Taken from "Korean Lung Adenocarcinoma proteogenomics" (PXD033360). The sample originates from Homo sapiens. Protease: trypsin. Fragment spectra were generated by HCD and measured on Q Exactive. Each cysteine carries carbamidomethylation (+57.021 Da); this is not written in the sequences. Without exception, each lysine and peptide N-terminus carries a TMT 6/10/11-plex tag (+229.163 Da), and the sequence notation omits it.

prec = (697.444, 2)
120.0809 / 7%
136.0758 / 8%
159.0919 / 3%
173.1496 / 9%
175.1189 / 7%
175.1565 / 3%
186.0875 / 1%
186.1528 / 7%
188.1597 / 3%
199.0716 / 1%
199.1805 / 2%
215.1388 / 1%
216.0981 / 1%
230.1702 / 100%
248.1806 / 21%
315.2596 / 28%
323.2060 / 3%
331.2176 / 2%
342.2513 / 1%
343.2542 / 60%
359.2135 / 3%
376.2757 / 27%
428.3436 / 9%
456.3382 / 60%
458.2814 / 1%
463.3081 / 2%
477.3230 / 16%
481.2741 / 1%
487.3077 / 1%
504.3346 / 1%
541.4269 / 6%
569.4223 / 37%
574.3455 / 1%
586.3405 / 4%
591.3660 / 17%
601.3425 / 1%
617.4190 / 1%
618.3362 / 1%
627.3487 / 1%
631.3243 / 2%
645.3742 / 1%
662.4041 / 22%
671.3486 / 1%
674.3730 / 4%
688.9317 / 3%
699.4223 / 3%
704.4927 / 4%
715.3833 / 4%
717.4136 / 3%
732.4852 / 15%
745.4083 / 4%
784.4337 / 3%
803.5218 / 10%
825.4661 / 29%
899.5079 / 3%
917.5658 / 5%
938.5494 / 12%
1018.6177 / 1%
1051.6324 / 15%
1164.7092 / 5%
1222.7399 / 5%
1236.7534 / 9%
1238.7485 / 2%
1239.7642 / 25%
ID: LIIYAQSK
Confidence in the match: favoured
Other candidates: LIYIAQSK (outside chance)
Two adjacent residues could be the other way round.
Interpreted peaks for the first candidate:
136.0758  immonium Y
216.0981  int(QS)
230.1702  intact tag
315.2596  a1
343.2542  b1
376.2757  y1
428.3436  a2
456.3382  b2
463.3081  y2
541.4269  a3
569.4223  b3
574.3455  y3-NH3
591.3660  y3
645.3742  y4-NH3
662.4041  y4
688.9317  precursor-NH3++
704.4927  a4
732.4852  b4
803.5218  b5
825.4661  y5
938.5494  y6
1018.6177  b7
1051.6324  y7